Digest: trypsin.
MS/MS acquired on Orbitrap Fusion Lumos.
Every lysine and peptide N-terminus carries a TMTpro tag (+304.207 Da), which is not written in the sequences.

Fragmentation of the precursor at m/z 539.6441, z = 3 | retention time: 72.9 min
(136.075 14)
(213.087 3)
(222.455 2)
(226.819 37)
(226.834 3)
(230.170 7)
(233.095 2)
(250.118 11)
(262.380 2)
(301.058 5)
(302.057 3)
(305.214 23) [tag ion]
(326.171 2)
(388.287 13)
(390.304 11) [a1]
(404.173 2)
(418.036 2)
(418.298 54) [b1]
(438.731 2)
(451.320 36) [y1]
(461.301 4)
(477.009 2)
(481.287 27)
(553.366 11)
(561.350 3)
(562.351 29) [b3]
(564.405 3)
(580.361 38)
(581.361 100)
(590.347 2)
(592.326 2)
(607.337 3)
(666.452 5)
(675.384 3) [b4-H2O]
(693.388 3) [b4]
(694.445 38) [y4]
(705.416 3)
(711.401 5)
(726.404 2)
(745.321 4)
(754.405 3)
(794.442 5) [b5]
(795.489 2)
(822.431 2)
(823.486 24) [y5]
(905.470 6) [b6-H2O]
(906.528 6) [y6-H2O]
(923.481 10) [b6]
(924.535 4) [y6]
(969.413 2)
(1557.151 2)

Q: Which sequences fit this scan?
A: LGSMTQ[+0.9840]GVSK
ID confidence: 99%

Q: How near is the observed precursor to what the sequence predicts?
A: Using the theoretical m/z of 539.6440, one obtains an error of +0.3 ppm.

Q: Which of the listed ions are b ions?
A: b1, b3, b4, b5 and b6.